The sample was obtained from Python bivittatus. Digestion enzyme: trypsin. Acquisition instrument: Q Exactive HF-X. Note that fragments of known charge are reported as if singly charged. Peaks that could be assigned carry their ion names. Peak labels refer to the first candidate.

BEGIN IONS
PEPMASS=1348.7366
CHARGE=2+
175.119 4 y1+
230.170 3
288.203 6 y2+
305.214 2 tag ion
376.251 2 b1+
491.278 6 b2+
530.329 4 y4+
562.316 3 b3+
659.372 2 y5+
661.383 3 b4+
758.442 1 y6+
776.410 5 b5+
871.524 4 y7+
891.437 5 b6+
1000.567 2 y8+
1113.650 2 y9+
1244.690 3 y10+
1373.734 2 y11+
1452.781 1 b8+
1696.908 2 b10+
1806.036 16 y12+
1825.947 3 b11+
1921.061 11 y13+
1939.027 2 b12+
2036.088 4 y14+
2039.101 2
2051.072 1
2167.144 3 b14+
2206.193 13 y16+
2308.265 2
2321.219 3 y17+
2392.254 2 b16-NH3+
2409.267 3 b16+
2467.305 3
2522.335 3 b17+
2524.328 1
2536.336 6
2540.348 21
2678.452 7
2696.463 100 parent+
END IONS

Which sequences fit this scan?
[TMTpro]-ADAVDDK[TMTpro]EMLELVELEIR
Assignment confidence: 0.99

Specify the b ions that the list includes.
b1, b2, b3, b4, b5, b6, b8, b10, b11, b12, b14, b16 and b17.